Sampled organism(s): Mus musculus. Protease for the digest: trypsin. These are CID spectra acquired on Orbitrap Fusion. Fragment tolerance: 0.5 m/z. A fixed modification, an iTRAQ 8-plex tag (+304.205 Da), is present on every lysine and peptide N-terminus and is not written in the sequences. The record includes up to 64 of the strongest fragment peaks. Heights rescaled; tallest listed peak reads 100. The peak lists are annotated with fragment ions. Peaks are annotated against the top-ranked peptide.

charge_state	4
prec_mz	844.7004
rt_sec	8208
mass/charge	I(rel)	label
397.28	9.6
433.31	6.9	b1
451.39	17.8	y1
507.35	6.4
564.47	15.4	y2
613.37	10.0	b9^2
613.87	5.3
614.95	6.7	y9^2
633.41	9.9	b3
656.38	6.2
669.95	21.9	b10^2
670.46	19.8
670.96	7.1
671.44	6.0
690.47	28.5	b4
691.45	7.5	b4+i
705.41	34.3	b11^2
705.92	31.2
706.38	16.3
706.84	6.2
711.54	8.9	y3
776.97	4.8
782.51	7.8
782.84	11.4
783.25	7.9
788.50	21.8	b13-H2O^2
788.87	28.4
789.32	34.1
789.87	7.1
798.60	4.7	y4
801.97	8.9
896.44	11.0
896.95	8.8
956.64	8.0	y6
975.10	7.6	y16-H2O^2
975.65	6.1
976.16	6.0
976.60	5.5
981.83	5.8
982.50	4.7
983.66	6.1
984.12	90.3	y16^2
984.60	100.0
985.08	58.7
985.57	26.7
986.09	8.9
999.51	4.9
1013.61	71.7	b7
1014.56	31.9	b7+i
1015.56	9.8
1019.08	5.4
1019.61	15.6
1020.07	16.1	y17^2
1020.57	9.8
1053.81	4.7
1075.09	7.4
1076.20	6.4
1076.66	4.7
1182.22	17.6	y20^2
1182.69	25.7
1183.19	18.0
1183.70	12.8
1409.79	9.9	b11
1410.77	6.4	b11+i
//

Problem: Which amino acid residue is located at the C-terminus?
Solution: Lysine [K].

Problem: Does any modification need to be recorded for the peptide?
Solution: No, there is none to report.

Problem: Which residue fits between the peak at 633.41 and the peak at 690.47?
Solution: The step is 57.06; glycine (G) has residue mass 57.02 and matches it.

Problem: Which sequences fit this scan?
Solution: QEAGPPEPDLAPSSQLLLGSQGTSFLK [0.99]

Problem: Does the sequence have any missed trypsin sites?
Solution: No.

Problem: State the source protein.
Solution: Myocardin-related transcription factor A (Mrtfa, Q8K4J6), residues 658 to 684.

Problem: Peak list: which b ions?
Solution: b1, b3, b4, b7, b9, b10 and b11.

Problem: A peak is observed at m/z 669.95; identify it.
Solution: m/z 669.95: b10^2, the first 10 residues (QEAGPPEPDL), charge 2+.